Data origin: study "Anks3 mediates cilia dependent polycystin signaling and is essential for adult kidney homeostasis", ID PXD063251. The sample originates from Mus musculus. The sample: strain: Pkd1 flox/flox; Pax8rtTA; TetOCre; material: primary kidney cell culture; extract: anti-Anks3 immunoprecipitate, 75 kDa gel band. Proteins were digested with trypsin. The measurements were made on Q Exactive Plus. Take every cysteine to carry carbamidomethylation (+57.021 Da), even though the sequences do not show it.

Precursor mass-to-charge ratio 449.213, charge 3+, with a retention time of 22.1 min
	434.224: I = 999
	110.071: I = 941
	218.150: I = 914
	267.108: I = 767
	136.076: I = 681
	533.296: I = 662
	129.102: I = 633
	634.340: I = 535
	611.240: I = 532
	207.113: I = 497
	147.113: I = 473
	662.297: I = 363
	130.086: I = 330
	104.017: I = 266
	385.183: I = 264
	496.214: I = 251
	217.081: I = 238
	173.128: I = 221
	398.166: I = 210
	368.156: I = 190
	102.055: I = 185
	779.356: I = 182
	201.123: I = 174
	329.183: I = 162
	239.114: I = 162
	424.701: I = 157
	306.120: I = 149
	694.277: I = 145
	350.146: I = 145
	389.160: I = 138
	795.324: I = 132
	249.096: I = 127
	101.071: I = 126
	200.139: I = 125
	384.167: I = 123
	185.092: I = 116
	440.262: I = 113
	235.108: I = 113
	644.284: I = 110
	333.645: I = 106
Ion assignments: 101.071 Imm-Q | 102.055 Imm-E | 110.071 Imm-H | 129.102 y1-H2O | 130.086 y1-NH3 | 147.113 y1 | 200.139 y2-H2O | 201.123 y2-NH3 | 217.081 int DT | 218.150 y2 | 239.114 a2 | 249.096 b2-H2O | 267.108 b2 | 306.120 b5++ | 329.183 y3-H2O | 350.146 b3-H2O | 368.156 b3 | 398.166 b7-H2O++ | 434.224 y4 | 496.214 b4 | 533.296 y5 | 611.240 b5 | 634.340 y6 | 694.277 b6-H2O | 795.324 b7-H2O
Interpretation: HETQDTTVSEAK
Estimated confidence: 99%
Mods: none
Chemical formula: C54H88N16O24
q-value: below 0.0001
Observed mass: 1344.617 Da
Stretches of unproven order: H1-E2, S9-E10